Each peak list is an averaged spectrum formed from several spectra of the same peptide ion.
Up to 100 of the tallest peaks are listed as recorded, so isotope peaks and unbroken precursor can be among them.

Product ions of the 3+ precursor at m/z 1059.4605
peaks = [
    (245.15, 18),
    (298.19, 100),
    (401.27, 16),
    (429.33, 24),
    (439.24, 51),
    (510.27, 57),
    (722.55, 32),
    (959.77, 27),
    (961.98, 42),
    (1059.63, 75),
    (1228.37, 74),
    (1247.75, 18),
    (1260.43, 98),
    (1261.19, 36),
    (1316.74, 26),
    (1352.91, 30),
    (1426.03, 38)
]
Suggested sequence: DNPEAMEEDEVDEIAEIRAPHFEESM[+15.9949]K
Assignment confidence: low
Ions assigned:
ion	m/z
y4	510.27
y10	1247.75
y16++	959.77
y21++	1260.43
y24++	1426.03
b25+++	961.98
y22-H2O++	1316.74
b4-NH3	439.24

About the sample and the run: Organism: Zea mays. Dissociation method: HCD. The fragment scans are low resolution (about ±0.5 m/z).